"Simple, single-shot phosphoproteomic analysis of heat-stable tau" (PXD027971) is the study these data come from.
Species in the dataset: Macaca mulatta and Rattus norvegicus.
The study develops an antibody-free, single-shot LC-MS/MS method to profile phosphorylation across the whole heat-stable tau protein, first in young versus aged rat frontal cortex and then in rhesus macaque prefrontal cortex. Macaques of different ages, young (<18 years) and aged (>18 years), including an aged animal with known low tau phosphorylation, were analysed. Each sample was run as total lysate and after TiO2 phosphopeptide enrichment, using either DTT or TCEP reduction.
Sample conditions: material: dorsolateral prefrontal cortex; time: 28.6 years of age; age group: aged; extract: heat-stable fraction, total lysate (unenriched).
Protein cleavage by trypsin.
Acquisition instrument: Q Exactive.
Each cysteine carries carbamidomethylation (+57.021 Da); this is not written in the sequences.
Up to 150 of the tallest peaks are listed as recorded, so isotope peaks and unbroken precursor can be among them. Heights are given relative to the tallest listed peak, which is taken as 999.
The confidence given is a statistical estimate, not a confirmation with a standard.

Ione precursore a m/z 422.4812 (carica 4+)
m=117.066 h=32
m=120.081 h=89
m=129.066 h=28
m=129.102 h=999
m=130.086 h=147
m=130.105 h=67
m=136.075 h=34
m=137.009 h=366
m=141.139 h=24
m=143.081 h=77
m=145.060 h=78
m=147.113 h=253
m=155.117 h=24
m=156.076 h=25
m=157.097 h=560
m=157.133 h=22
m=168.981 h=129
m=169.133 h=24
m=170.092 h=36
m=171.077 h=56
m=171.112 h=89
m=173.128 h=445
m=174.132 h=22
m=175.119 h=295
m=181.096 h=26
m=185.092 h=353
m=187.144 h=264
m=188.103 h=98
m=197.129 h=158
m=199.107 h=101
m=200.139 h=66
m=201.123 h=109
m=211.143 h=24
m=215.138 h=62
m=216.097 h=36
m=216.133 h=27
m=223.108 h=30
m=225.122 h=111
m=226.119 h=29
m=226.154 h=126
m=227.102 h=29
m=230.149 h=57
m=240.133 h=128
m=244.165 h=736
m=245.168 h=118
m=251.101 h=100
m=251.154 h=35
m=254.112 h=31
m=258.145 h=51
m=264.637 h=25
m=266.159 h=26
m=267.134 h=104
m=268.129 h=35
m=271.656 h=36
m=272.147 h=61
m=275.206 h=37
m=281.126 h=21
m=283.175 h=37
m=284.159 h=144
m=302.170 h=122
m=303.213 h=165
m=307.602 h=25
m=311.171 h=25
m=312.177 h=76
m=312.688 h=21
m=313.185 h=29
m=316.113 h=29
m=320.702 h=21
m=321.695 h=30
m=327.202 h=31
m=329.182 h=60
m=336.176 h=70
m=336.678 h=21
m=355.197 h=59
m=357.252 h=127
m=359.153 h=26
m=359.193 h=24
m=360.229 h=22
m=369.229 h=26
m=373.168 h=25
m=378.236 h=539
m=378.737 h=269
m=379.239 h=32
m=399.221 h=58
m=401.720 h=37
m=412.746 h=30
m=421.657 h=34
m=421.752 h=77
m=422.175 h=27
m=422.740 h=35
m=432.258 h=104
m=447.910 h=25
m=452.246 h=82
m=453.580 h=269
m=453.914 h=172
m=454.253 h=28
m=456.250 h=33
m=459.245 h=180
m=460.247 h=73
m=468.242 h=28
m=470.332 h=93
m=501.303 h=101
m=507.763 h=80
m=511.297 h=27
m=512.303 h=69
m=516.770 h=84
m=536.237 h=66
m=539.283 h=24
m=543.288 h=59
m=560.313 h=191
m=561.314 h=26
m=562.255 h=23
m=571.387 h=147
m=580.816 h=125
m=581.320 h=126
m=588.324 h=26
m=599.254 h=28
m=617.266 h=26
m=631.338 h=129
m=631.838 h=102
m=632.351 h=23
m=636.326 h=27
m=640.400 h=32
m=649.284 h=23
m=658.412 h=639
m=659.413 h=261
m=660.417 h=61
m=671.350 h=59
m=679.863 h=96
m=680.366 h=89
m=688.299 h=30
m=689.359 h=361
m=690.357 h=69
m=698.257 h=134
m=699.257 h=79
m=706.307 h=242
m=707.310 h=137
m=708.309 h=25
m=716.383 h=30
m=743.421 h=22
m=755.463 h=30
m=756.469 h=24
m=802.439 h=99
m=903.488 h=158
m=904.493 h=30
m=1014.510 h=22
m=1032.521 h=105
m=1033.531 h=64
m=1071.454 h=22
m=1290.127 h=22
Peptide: NTLPTKETIEQEKR
How sure: 0.99
Modifications: none
Mass error: +0.5 ppm
Bonds covered: 12 of 13
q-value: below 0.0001
Labelled peaks: 175.12 y1; 303.21 y2; 432.26 y3; 560.31 y4; 689.36 y5; 802.44 y6; 401.72 y6++; 903.49 y7; 452.25 y7++; 1032.52 y8; 516.77 y8++; 580.82 y9++; 631.34 y10++; 679.86 y11++; 453.58 y11+++; 216.10 b2; 329.18 b3; 543.29 y4-NH3; 271.66 y4-H2O++; 272.15 y4-NH3++; 671.35 y5-H2O; 336.18 y5-H2O++; 1014.51 y8-H2O; 507.76 y8-H2O++; 311.17 b3-H2O; 188.10 a2; 327.20 internal PTK; 359.19 internal TKE; 336.68 y5-H2O++ iso1; 453.91 y11+++ iso1; 454.25 y11+++ iso2; 561.31 y4 iso1; 581.32 y9++ iso1; 631.84 y10++ iso1; 680.37 y11++ iso1; 690.36 y5 iso1; 904.49 y7 iso1; 1033.53 y8 iso1